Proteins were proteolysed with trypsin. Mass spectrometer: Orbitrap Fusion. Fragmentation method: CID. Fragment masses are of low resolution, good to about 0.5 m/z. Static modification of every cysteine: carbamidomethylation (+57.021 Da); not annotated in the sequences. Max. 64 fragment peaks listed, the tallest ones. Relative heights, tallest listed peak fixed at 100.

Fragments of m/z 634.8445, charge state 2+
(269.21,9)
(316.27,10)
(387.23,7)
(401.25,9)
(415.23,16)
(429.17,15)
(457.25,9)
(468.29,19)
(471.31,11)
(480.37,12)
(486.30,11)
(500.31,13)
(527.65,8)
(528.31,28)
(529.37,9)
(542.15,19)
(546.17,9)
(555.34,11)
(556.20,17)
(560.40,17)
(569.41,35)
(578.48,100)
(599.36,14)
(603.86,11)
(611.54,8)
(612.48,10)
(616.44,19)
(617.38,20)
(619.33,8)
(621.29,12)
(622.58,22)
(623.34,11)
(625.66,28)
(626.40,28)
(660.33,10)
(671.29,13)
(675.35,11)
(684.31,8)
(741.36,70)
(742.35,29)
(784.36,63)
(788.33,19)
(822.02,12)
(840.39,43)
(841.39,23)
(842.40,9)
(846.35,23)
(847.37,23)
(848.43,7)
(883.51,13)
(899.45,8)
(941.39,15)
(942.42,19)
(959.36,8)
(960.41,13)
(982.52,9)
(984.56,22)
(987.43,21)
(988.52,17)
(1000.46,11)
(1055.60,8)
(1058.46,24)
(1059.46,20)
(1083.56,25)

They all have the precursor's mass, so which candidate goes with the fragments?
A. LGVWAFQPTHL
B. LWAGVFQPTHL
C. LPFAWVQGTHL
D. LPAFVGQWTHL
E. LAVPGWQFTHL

D
Matched fragment ions of the b and y series: 8 for A, 8 for B, 11 for C, 13 for D and 5 for E.

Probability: 0.99
Peak labels: 269.21 (y2), 401.25 (a4), 429.17 (b4), 500.31 (a5), 528.31 (b5), 529.37 (b5 isotope), 556.20 (y4), 569.41 (b10++ or y10-H2O++), 578.48 (y10++), 625.66 (parent-H2O++), 684.31 (y5), 741.36 (y6), 742.35 (y6 isotope), 840.39 (y7), 841.39 (y7 isotope), 899.45 (b8), 982.52 (b9-H2O), 987.43 (y8), 988.52 (y8 isotope), 1000.46 (b9), 1058.46 (y9), 1059.46 (y9 isotope)